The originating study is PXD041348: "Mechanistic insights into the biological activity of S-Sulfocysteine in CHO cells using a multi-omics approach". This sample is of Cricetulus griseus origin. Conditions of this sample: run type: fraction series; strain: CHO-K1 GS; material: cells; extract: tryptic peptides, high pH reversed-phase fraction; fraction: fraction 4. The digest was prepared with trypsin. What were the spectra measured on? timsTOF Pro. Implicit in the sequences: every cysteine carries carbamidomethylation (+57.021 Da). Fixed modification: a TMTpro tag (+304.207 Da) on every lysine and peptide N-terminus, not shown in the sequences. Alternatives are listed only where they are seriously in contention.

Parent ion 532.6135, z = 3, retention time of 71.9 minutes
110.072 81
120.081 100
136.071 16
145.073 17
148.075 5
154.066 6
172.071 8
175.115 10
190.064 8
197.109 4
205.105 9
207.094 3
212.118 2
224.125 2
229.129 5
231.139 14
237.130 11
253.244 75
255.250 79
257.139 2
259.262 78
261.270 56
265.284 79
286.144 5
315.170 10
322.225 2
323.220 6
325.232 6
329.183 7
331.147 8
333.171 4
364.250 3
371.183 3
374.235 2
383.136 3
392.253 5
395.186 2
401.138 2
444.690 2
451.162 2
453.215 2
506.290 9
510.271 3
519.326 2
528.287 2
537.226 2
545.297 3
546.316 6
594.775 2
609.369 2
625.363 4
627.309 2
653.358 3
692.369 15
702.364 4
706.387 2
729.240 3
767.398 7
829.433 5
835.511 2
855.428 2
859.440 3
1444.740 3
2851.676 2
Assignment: SNFNHFQIER, favoured
Fragment matches: 110.072: immonium H; 120.081: immonium F; 364.250: a1; 392.253: b1; 506.290: b2; 528.287: y4-NH3; 545.297: y4; 625.363: a3; 653.358: b3; 692.369: y5; 702.364: b9-H2O++; 767.398: b4; 829.433: y6